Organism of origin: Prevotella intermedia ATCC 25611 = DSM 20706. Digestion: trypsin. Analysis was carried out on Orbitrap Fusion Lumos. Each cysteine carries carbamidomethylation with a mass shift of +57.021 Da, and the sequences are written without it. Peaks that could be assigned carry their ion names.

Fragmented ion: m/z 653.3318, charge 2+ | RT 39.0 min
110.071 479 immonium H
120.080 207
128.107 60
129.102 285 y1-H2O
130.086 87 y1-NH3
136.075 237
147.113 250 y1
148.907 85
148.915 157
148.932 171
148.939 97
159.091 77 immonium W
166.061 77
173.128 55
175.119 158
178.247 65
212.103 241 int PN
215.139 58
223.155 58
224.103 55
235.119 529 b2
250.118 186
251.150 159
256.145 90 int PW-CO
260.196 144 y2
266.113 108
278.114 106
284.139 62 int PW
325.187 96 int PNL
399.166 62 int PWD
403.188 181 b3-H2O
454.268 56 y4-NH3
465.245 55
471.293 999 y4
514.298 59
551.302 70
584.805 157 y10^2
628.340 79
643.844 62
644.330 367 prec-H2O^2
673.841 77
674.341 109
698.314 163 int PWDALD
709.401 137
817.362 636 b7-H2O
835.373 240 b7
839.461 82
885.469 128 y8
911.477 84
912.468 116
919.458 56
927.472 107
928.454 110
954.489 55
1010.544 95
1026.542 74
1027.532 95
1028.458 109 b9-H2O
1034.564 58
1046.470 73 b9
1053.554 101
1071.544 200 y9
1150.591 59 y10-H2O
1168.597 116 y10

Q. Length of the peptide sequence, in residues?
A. 11 residues long.

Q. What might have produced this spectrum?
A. HPWDALDPNLK
How sure: 0.99
Other candidates: -

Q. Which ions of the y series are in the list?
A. y1, y2, y4, y8, y9 and y10.

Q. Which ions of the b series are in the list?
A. b2, b7 and b9.

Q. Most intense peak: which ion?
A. m/z 471.293, ion y4, the last 4 residues (PNLK), charge 1+.

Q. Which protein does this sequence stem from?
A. Small ribosomal subunit protein bS1 (hbp, Q8VUE2), residues 286 to 296 (other genes whose proteins hold it: 3).